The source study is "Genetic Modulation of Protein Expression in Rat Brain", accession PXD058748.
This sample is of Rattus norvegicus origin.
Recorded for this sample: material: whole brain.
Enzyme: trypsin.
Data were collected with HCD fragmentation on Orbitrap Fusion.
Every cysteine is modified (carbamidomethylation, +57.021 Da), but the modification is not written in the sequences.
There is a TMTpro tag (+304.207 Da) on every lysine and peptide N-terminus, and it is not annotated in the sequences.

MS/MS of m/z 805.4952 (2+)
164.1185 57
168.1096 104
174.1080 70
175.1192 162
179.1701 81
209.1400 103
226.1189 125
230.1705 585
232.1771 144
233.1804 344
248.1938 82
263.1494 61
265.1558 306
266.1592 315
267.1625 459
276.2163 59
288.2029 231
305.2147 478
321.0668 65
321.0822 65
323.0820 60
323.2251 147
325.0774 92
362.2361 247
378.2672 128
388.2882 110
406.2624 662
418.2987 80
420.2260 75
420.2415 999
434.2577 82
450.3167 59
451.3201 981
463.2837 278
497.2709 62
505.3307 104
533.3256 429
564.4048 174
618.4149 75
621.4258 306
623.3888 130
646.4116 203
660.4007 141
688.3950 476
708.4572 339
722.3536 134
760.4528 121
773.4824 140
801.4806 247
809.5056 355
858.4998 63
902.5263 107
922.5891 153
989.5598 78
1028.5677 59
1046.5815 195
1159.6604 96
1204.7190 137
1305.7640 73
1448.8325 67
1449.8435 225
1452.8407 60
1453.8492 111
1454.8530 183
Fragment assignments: 451.3201: y1; 406.2624: b1; 305.2147: cleaved tag; 688.3950: b4; 809.5056: y5; 708.4572: y4; 621.4258: y3; 463.2837: b2; 801.4806: b5; 1046.5815: b8; 564.4048: y2; 922.5891: y6; 660.4007: a4; 773.4824: a5; 1204.7190: y9; 378.2672: a1; 902.5263: b6; 1159.6604: b9; 989.5598: b7; 1028.5677: b8-H2O
First choice: TGPQLTSGIK [firm, 99%]
Calculated mass: 1608.9696 Da
Bonds covered: 8 of 9